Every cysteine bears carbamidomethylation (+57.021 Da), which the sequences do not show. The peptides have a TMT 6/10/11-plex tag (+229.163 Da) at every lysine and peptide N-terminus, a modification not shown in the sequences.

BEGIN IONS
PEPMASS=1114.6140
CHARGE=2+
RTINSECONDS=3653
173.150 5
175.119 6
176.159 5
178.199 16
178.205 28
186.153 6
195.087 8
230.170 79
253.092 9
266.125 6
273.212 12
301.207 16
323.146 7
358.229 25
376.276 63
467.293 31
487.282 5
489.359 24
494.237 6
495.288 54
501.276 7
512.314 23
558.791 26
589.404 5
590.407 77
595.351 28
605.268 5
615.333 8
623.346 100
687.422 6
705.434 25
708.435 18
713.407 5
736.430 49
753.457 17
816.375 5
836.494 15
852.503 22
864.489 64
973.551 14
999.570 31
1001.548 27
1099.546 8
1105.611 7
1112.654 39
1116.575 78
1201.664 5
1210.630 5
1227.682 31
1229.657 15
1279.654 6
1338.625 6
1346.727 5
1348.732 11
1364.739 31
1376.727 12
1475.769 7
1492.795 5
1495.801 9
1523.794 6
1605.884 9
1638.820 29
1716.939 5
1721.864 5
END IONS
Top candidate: AGHQLQHDLFFDTLK - 99%
Modified residues: only the fixed ones; Bonds covered: 14 of 14; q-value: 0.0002; Source protein: Glycine dehydrogenase (decarboxylating), mitochondrial (Gldc, Q91W43); Location: 430-444
Fragment matches: {"623.346": "b4", "230.170": "cleaved tag", "1116.575": "b8", "590.407": "y3", "864.489": "b6", "376.276": "y1", "495.288": "b3", "736.430": "b5", "1112.654": "y7", "999.570": "y6", "1364.739": "y9", "1227.682": "y8", "467.293": "a3", "1638.820": "b12", "595.351": "a4", "1001.548": "b7", "558.791": "b8++", "358.229": "b2", "705.434": "y4", "489.359": "y2", "852.503": "y5", "708.435": "a5", "301.207": "b1", "836.494": "a6", "1229.657": "b9", "973.551": "a7", "273.212": "a1", "1376.727": "b10", "1348.732": "a10", "1605.884": "y11", "253.092": "internal-HD", "1495.801": "a11", "1099.546": "b8-NH3", "195.087": "internal-GH", "615.333": "b9++", "323.146": "internal-GHQ", "1105.611": "precursor-H2O++", "501.276": "b7++", "1475.769": "y10-NH3", "494.237": "internal-LQHD", "1523.794": "b11", "266.125": "internal-HQ", "687.422": "y4-H2O", "1492.795": "y10", "1721.864": "b13-H2O", "1201.664": "a9", "1346.727": "y9-H2O"}

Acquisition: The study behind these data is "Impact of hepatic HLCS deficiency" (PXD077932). The biological material was derived from Mus musculus. Sample conditions: run type: fraction series; material: liver; genotype: Hlcs floxed; time: 24 h fasted; tmt mix: eGFP-injected control and iCre-injected Hlcs liver knockout; fraction: 7. Proteins were cut into peptides with trypsin. Acquired on Orbitrap Fusion Lumos with HCD.